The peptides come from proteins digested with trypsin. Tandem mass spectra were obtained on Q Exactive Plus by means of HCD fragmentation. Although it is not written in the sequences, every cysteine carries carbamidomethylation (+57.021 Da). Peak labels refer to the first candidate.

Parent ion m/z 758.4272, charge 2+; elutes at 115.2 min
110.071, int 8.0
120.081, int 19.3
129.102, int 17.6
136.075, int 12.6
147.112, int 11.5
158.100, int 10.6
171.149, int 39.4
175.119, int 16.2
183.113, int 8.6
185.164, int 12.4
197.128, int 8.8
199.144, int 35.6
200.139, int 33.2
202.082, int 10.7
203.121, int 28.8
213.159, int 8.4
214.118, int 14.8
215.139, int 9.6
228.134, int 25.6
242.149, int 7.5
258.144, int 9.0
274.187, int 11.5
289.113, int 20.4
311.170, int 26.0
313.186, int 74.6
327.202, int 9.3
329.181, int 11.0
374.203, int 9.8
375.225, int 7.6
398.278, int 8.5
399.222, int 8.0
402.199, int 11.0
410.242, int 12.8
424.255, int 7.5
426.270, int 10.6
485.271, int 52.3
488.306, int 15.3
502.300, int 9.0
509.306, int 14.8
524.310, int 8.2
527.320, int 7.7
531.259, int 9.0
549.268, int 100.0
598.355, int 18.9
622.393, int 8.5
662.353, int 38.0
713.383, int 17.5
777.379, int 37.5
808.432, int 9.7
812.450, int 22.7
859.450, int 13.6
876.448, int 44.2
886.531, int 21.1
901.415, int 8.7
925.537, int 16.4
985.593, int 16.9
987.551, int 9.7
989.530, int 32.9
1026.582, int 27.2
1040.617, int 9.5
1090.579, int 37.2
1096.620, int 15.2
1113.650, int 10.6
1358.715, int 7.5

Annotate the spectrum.
147.11	y1
549.27	y5
662.35	y6
777.38	y7
876.45	y8
989.53	y9
1090.58	y10
199.14	b2
313.19	b3
426.27	b4
527.32	b5
129.10	y1-H2O
485.27	y5-CH4SO
531.26	y5-H2O
598.36	y6-CH4SO
713.38	y7-CH4SO
812.45	y8-CH4SO
925.54	y9-CH4SO
1026.58	y10-CH4SO
509.31	b5-H2O
622.39	b6-H2O
171.15	a2
398.28	a4
185.16	internal-LV-CO
197.13	internal-LT-H2O
200.14	internal-NL-CO
213.16	internal-LV
214.12	internal-VN
215.14	internal-LT
228.13	internal-NL
311.17	internal-NLT-H2O
327.20	internal-VNL
329.18	internal-NLT

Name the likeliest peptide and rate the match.
1. VVNLTLVDLPGM(+15.99)TK (0.99)